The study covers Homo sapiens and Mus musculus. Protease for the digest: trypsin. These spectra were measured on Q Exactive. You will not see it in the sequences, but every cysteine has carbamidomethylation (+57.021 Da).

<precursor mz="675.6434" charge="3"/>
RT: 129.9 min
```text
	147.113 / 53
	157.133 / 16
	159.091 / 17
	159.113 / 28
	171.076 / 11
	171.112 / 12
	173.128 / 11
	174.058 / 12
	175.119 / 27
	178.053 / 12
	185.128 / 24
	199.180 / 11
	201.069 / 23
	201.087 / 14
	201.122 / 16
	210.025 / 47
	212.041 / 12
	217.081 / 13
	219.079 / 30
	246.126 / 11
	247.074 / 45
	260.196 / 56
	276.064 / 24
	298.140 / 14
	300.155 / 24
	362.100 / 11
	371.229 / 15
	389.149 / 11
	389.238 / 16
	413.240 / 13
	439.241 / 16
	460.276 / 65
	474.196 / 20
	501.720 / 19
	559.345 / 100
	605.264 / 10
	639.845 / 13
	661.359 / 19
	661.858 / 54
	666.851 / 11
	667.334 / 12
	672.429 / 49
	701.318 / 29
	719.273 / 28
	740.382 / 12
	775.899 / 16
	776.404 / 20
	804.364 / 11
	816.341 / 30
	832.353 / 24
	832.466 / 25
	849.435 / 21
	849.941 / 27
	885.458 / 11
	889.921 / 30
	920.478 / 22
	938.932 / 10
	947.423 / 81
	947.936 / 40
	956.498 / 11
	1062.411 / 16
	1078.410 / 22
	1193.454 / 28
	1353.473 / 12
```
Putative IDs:
#1 MDNSRDLN(+0.98)MDCIVAEIK [0.95]
Calculated monoisotopic mass: 2023.9013 Da
Bonds covered: 11 of 16
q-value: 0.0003
Neutral mass: 2023.908 Da
Order taken from the database: M1-D2, N3-D6, M9-D10
Assigned peaks: 147.11: y1, 260.20: y2, 389.24: y3, 460.28: y4, 559.35: y5, 672.43: y6, 832.47: y7, 889.92: y15++, 247.07: b2, 719.27: b6, 832.35: b7, 474.20: b8++, 1193.45: b10, 1353.47: b11, 371.23: y3-H2O, 938.93: y16-NH3++, 219.08: a2, 804.36: a7, 171.11: int. VA, 201.09: int. AE, 276.06: int. DC, 300.16: int. VAE, 362.10: int. N(+0.98)MD, 389.15: int. DCI, 413.24: int. IVAE